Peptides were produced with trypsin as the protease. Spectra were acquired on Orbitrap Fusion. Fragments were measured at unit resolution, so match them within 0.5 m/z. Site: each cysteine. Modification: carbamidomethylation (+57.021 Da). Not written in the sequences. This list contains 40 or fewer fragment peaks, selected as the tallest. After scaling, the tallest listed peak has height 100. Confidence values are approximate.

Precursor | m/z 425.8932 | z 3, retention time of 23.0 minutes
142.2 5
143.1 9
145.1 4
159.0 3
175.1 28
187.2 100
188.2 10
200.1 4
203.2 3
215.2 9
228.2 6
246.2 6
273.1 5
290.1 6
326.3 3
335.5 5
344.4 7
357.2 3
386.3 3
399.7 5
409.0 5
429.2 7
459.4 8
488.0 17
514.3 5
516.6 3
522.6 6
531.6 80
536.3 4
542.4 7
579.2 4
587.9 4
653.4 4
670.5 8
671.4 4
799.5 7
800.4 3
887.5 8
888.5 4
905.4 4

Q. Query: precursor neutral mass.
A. Mass (neutral) 1274.658 Da, computed as (m/z − 1.00728) × 3.

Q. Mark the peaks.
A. y1 +R = 175.1, y2 +D = 290.1, y5²⁺ +QIR = 344.4, y6²⁺ +E = 409.0, y7²⁺ +T = 459.4, y8²⁺ +G = 488.0, y9²⁺ +S = 531.6, y10²⁺ +L = 587.9, b2 +TL = 215.2, y3-NH3 = 429.2, a2 = 187.2

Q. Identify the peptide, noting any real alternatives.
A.
1. TLSGTEQIRDR: very high

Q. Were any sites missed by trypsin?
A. 1 missed: after R9.

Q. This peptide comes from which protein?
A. PgPepO oligopeptidase Metallo peptidase MEROPS family M13 (MSMEI_0227, I7FCS2), residues 320 to 330.